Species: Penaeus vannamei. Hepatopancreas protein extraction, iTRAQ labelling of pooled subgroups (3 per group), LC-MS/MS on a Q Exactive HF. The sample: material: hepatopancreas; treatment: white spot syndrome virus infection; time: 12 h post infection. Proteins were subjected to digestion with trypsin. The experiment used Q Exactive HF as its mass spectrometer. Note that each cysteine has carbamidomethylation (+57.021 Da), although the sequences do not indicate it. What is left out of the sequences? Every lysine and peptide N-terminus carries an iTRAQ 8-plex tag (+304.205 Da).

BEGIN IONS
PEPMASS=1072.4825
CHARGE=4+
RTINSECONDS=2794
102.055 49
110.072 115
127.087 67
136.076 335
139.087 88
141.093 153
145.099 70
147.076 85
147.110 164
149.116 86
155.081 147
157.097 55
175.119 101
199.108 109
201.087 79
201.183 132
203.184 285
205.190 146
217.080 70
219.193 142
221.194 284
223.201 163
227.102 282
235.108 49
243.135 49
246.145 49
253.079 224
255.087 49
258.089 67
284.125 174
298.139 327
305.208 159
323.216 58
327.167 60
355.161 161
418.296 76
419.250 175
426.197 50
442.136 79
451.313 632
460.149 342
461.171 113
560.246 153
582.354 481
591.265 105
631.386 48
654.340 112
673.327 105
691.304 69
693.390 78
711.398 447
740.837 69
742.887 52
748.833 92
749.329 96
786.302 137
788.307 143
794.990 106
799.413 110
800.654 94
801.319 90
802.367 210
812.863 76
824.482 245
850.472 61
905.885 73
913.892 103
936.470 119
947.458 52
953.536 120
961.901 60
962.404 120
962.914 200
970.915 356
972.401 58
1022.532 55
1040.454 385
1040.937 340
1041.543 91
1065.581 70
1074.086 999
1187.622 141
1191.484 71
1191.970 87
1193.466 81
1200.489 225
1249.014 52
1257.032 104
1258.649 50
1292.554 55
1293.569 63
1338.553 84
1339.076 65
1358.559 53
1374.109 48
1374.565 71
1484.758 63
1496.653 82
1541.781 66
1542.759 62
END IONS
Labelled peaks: y1 +K (451.313) | y2 +M (582.354) | y3 +E (711.398) | y4 +I (824.482) | y5 +E (953.536) | y7 +FS (1187.622) | y8 +A (1258.649) | y10 +PE (1484.758) | y10++ (742.887) | y11 +G (1541.781) | b1 +N (419.250) | b4 +WGH (799.413) | b5 +H (936.470) | y3-H2O (693.390) | y6-H2O (1022.532) | b18-NH3++ (1191.484) | internal GPE (284.125) | internal PEA (298.139) | internal AGPE (355.161) | imm E (102.055) | imm H (110.072) | imm Y (136.076)
Candidates, best first:
- NWGHHWNENGASDNP(+15.99)CSDIYAGPEAFSEIEMK (30%)
Observed mass: 4285.901 Da